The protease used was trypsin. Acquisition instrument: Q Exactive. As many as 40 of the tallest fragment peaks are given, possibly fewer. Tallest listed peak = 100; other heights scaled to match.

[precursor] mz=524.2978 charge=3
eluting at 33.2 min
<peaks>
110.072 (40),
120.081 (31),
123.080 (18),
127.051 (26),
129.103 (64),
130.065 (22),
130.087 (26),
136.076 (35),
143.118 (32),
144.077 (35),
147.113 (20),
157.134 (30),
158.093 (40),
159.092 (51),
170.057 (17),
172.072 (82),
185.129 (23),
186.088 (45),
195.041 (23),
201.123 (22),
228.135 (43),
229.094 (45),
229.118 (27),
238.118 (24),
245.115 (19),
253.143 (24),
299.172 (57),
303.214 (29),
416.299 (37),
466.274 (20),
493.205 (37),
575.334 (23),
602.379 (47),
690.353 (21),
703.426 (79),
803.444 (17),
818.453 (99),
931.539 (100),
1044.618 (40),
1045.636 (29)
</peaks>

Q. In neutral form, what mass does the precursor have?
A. 1569.872 Da, where the mass equals 3 times (m/z − 1.00728).

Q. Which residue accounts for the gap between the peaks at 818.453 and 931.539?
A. The residue matching the gap of 113.086 is leucine or isoleucine (L/I), residue mass 113.084.

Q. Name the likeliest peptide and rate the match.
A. NGGINALLDTWIRK
Match confidence: 99%

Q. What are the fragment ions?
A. 931.539: y7, 818.453: y6, 172.072: b2, 703.426: y5, 129.103: y1-18, 299.172: int INA, 159.092: Imm-W, 602.379: y4, 229.094: b3, 186.088: int NA, 228.135: int IN, 1044.618: y8, 158.093: int NA-28, 416.299: y3, 144.077: a2, 157.134: int AL-28, 303.214: y2, 229.118: int LD, 130.087: y1-17, 185.129: int AL, 201.123: int LD-28, 466.274: y7(2+), 147.113: y1